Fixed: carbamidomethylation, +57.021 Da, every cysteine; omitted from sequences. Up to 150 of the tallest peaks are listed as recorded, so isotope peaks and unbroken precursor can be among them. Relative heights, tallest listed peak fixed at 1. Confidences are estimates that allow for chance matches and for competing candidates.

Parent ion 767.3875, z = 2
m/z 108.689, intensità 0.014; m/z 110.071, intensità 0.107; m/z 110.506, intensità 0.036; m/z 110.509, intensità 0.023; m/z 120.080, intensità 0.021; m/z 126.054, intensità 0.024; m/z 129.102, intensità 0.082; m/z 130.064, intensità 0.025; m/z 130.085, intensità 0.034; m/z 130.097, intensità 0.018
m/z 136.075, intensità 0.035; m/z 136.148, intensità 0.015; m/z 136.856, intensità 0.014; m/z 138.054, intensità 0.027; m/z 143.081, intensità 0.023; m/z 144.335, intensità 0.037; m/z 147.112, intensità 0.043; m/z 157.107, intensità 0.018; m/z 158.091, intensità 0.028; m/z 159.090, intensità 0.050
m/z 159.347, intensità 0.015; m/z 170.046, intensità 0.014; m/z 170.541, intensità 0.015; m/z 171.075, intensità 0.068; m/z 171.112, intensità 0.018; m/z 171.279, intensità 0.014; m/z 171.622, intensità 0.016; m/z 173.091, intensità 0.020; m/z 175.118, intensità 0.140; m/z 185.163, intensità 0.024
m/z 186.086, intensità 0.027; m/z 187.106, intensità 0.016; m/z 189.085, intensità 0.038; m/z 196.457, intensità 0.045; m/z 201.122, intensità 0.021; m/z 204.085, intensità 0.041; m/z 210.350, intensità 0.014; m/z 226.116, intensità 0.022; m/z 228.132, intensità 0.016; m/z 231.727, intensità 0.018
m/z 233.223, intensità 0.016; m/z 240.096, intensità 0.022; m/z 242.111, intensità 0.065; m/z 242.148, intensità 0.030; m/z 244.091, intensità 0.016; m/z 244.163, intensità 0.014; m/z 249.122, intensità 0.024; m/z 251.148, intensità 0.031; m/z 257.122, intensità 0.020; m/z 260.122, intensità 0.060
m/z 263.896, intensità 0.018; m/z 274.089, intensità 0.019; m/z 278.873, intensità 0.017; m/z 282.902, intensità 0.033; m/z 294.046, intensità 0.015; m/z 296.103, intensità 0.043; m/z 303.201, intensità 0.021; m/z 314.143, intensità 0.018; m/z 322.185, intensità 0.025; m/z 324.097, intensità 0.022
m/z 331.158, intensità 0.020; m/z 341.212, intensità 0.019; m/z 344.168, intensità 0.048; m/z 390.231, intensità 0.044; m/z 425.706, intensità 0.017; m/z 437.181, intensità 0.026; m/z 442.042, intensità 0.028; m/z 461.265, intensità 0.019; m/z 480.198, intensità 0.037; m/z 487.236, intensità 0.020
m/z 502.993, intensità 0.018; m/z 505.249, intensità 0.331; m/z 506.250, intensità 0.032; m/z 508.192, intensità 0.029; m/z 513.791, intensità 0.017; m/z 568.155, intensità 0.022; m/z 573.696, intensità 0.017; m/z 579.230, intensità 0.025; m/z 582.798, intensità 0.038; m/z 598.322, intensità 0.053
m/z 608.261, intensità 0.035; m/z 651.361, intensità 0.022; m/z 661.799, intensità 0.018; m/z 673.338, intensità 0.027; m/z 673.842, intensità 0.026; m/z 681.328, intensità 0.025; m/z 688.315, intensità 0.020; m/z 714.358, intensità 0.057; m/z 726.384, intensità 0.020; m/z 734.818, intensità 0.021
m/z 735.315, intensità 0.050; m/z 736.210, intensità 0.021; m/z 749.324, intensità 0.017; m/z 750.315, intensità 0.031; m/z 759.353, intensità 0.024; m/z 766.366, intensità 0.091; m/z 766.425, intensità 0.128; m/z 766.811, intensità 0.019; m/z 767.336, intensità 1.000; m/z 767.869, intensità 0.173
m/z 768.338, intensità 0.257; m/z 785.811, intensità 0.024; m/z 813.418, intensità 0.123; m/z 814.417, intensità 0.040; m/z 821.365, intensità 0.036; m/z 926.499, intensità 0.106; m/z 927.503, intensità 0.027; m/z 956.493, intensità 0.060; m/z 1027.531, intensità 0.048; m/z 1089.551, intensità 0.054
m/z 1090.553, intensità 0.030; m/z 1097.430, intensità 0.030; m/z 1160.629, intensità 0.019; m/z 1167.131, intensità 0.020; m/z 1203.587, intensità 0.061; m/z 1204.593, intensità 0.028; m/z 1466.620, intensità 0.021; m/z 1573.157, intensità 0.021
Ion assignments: 110.07 immonium H, 129.10 y(1)-H2O+, 130.09 y(1)-NH3+, 136.08 immonium Y, 147.11 y(1)+, 171.08 b(2)-H2O+, 189.09 b(2)+, 242.11 b(3)-H2O+, 257.12 AAN internal, 260.12 b(3)+, 303.20 y(3)+, 331.16 b(4)+, 390.23 y(4)+, 461.27 y(5)+, 598.32 y(6)+, 608.26 b(6)+, 673.34 y(13)++, 673.84 y(13)++ isotope, 726.38 y(7)+, 813.42 y(8)+, 814.42 y(8)+ isotope, 926.50 y(9)+, 927.50 y(9)+ isotope, 1089.55 y(10)+, 1090.55 y(10)+ isotope, 1203.59 y(11)+, 1204.59 y(11)+ isotope
First choice: TSAANYISQHASGVK
Estimated confidence: 99%
PTMs: none
Chemical formula: C65H104N20O23
Share of listed intensity explained: 23%
Backbone bonds with an ion: 12 of 14
Protein match: Complement component 5 (c5, A0A671TKG8)
Location: 1182-1196
Species: Sparus aurata
Precursor neutral mass: 1532.760 Da

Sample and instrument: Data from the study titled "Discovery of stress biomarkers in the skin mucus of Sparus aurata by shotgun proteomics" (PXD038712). The sample was taken from Sparus aurata. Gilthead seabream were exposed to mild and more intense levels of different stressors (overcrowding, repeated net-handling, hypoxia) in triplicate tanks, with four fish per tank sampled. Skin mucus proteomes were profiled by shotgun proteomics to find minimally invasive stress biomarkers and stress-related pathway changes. Sample details: material: skin mucus; treatment: hypoxia. Proteins were proteolysed with trypsin. The instrument in this experiment was Q Exactive.